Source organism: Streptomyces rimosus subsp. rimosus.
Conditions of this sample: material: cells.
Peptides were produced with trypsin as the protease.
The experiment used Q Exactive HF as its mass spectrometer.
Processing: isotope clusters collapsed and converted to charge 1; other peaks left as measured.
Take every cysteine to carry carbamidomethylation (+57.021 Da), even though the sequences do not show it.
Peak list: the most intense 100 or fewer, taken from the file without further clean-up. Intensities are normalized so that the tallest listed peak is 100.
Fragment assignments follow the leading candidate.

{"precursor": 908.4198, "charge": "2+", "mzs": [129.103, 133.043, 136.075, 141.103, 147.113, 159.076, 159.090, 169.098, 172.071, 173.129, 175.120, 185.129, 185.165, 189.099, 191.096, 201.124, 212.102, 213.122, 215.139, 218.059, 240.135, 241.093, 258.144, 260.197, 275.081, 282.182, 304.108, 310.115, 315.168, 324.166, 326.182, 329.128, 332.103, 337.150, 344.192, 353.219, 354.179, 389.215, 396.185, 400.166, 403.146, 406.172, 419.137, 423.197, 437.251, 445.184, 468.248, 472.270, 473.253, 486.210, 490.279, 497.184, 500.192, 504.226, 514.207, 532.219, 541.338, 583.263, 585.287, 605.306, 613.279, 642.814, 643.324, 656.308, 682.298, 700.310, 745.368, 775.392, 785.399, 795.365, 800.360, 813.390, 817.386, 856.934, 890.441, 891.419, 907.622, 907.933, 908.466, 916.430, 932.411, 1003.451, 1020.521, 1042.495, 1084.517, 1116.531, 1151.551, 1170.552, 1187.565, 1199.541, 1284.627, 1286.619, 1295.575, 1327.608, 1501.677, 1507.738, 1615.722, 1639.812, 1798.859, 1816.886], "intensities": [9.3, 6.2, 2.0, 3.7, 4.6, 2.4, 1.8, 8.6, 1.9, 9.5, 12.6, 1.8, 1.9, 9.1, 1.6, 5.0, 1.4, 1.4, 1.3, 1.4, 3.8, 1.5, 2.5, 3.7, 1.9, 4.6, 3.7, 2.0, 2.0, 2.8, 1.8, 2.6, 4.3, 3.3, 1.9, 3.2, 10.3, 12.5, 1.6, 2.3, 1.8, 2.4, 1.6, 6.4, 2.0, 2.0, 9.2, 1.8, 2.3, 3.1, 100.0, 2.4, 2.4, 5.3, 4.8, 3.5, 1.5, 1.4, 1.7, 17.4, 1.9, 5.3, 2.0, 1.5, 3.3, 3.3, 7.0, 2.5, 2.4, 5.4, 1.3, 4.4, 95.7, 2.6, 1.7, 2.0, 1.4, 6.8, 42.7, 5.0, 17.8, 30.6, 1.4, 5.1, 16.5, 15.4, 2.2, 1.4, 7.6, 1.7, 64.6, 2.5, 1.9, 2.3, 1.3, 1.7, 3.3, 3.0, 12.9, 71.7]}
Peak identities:
175.120	y_1
490.279	y_4
605.306	y_5
817.386	y_7
932.411	y_8
1003.451	y_9
1116.531	y_10
1187.565	y_11
1284.627	y_12
642.814	y_12++
1501.677	y_14
1615.722	y_16
201.124	b_2
258.144	b_3
315.168	b_4
532.219	b_6
700.310	b_8
813.390	b_9
472.270	y_4-H2O
473.253	y_4-NH3
800.360	y_7-NH3
1170.552	y_11-NH3
585.287	y_11-H2O++
240.135	b_3-H2O
354.179	b_5-H2O
514.207	b_6-H2O
682.298	b_8-H2O
173.129	a_2
504.226	a_6
785.399	a_9
141.103	int(PA-CO)
169.098	int(PA)
172.071	int(GGG)
185.129	int(AL)
218.059	int(GC)
275.081	int(GGC)
282.182	int(PAL)
329.128	int(CPA)
332.103	int(GGGC)
353.219	int(PALA)
468.248	int(PALAD)
133.043	imm(C(cam))
Best candidate: SLGGGCPALADPDDPAFR
Confidence: very strong, 99%
Other candidates: nothing close
Modifications: only the fixed ones
Elemental formula: C77H118N22O27S
Calculated monoisotopic mass: 1814.8257 Da
Error: -0.4 ppm
Intensity explained: 62%
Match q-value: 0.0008
Protein: Catalase (katE, A0ABY3ZCM1)
Location: 405-422
Order taken from the database: S1-L2, G5-C6, P12-D13, P15-F17